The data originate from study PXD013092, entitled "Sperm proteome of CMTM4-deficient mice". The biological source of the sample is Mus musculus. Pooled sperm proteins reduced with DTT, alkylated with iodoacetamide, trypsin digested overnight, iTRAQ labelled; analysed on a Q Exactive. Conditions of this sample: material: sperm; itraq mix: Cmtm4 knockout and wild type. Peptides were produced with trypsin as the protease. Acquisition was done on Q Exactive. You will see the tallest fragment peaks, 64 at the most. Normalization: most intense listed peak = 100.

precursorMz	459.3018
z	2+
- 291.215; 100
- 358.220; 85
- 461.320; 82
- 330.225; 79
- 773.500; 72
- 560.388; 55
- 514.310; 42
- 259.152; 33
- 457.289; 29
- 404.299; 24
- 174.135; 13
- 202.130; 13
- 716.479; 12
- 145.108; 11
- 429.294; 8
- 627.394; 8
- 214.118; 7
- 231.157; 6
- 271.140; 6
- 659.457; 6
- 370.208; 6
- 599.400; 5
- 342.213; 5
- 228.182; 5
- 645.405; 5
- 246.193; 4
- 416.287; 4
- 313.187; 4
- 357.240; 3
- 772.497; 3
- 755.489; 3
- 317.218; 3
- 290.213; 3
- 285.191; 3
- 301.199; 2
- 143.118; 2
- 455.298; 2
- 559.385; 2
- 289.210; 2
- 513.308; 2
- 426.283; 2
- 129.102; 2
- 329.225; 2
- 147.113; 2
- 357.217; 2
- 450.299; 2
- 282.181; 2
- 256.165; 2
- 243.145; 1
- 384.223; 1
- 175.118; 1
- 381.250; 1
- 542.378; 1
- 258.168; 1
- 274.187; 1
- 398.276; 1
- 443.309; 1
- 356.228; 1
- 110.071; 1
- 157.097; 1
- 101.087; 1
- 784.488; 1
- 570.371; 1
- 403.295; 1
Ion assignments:
int. GV-CO: 129.102
whole tag: 145.108
int. GV: 157.097
a1: 174.135
b1: 202.130
a2: 231.157
int. GVV: 256.165
b2: 259.152
y1-NH3: 274.187
y1: 291.215
int. GVVG: 313.187
a3: 330.225
b3: 358.220
y2: 404.299
a4: 429.294
y3-H2O: 443.309
prec-H2O^2+: 450.299
b4: 457.289
y3: 461.320
b5: 514.310
y4-H2O: 542.378
y4: 560.388
a6: 599.400
b6: 627.394
y5: 659.457
y6: 716.479
Possible peptides:
1. (+144.10)-GGVVGIK(+144.10) [0.90]
PTMs: an iTRAQ 4-plex tag on the N-terminus and an iTRAQ 4-plex tag on K7
Molecular formula: C36[13C]6H76N10[15N]2O10
Error: -6.4 ppm
Backbone bonds with an ion: 6 of 6
Observed mass: 916.589 Da
Stretches of unproven order: none